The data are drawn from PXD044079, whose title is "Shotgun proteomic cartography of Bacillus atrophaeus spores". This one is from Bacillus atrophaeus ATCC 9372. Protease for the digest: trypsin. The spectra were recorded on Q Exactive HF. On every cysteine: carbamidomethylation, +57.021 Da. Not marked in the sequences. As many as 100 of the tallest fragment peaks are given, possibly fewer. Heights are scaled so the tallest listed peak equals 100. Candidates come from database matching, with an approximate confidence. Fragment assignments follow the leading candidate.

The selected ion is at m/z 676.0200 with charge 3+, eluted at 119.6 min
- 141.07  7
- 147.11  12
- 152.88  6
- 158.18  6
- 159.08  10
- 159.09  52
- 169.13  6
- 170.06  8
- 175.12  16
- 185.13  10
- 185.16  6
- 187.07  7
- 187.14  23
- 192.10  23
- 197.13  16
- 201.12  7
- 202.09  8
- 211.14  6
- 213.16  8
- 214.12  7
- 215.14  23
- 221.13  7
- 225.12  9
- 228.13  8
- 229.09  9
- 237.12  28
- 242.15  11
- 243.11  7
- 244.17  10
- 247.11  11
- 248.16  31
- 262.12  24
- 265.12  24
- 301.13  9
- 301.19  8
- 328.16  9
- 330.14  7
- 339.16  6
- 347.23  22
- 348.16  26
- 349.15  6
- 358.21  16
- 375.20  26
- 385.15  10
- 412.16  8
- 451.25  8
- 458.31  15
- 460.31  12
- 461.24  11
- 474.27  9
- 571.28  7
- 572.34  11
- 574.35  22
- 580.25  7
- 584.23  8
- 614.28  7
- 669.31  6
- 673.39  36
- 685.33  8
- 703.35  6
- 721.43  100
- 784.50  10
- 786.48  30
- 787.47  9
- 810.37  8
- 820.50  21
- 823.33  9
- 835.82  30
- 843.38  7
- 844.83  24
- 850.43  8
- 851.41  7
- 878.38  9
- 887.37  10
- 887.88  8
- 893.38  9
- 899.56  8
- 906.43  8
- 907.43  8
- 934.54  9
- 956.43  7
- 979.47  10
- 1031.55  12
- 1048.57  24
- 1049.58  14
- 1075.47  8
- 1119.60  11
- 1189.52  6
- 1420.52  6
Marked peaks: y1 at 147.11, y2 at 248.16, y3 at 347.23, y4 at 460.31, y5 at 574.35, y6 at 721.43, y7 at 820.50, y8 at 934.54, y9 at 1048.57, y10 at 1119.60, b2 at 265.12, b7 at 907.43, y9-NH3 at 1031.55, b2-H2O at 247.11, b3-H2O at 348.16, b4-H2O at 461.24, b6-H2O at 703.35, b9-NH3 at 1075.47, b10-NH3 at 1189.52, a2 at 237.12, internal-NNV at 328.16, internal-FNL at 375.20, internal-VFNL at 474.27, imm(W) at 159.09
Best match: YTTIQNWANNVFNLVTK [confident]
Modified residues: none
Formula: C93H140N24O27
Theoretical neutral mass: 2025.0320 Da
Explained intensity: 42%
Bonds covered: 11 of 16
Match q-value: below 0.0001
Protein: FeS cluster formation protein (BATR1942_14250, A0ABM5M0W1)
Residues: 258-274
Species: Bacillus atrophaeus
Residues whose order the peaks leave open: Y1-T2, T3-W7